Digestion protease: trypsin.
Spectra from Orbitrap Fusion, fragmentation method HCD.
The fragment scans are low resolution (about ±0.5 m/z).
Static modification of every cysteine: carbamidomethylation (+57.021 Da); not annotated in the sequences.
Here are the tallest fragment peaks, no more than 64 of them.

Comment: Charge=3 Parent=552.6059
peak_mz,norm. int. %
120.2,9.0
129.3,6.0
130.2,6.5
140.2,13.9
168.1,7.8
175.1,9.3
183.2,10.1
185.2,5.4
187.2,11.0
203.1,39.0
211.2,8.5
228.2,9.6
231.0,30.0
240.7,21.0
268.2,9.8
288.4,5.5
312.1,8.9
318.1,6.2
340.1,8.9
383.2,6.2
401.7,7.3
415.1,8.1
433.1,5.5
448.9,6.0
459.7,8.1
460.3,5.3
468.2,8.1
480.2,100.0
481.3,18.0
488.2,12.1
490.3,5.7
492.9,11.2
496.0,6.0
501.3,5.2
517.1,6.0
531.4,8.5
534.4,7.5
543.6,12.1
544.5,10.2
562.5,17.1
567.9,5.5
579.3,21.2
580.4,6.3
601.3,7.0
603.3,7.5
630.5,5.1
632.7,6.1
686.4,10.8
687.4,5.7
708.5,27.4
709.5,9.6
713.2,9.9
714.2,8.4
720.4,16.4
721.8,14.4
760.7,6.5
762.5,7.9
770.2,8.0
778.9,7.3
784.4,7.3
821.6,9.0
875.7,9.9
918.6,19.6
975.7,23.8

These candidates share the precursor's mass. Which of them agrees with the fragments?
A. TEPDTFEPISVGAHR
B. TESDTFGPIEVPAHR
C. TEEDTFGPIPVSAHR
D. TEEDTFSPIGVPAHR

TESDTFGPIEVPAHR, option B.

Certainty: 0.99
What each peak is:
120.2,Imm-F
175.1,y1
203.1,a2
231.0,b2
240.7,y4++
312.1,y2
318.1,b3
383.2,y3
415.1,b4-H2O
433.1,b4
459.7,y8++
480.2,y4
481.3,y4 isotope
488.2,y9++
534.4,b5
579.3,y5
580.4,y5 isotope
708.5,y6
709.5,y6 isotope
713.2,y13++
821.6,y7
918.6,y8
975.7,y9